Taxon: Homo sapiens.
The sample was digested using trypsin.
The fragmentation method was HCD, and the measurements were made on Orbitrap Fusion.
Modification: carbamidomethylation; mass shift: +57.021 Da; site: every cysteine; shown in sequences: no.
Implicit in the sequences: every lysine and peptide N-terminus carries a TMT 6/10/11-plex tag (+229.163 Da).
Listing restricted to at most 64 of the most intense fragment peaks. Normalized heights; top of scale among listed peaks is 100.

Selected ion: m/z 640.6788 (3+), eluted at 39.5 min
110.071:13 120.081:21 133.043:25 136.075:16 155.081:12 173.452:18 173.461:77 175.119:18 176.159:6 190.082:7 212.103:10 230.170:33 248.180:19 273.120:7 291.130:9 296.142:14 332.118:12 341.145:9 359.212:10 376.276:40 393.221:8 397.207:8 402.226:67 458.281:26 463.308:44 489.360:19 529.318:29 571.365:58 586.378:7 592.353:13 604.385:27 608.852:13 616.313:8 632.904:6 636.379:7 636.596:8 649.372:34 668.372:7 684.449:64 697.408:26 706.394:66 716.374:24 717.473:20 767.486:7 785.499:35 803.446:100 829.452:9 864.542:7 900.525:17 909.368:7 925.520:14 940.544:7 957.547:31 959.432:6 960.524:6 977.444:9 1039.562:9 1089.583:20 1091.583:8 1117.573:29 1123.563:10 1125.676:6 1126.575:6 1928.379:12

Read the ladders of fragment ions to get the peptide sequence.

Neutral mass 1919.015 Da (precursor m/z 640.6788, 3+).

y series, C-terminal end first, starting from the mass of water plus a proton (19.018):
y1 376.276: +357.258 = K(+229.16)
y2 463.308: +87.032 = S
y3 592.353: +129.045 = E
y4 649.372: +57.019 = G
y5 706.394: +57.022 = G
y6 803.446: +97.052 = P
Spacing between the final y ion and MH+: 1116.58 = residues not identified by this step

The b series is read from the N-terminus and starts from a proton (1.007):
b1 359.212: +358.205 = E with the terminal +229.16
b2 458.281: +99.069 = V
b3 571.365: +113.084 = L/I
b4 684.449: +113.084 = L/I
b5 785.499: +101.050 = T
b6 900.525: +115.026 = maybe D
b7 957.547: +57.022 = G
b8 1117.573: +160.026 = C(+57.02)

Reading, N- to C-terminus: EVLLT{115.026}GCPGGESK (unresolved stretches are given as masses). L stands for leucine or isoleucine, which have the same mass.

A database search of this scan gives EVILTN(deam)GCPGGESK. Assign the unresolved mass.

- N(deam): calculated 115.027, observed 115.026
Its calculated mass is 1919.008 Da, and the precursor gives 1919.015.

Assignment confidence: 0.99
Annotation: {"imm C(cam)": 133.043, "PG internal": 155.081, "PGG internal": 212.103, "tag ion": 230.170, "PGGE internal": 341.145, "b1": 359.212, "y1": 376.276, "y6-H2O++": 393.221, "y6++": 402.226, "b2": 458.281, "y2": 463.308, "b3": 571.365, "y3": 592.353, "y4": 649.372, "b4": 684.449, "y5": 706.394, "b5-H2O": 767.486, "b5": 785.499, "y6": 803.446, "b6": 900.525, "b7": 957.547, "a8": 1089.583, "b8": 1117.573}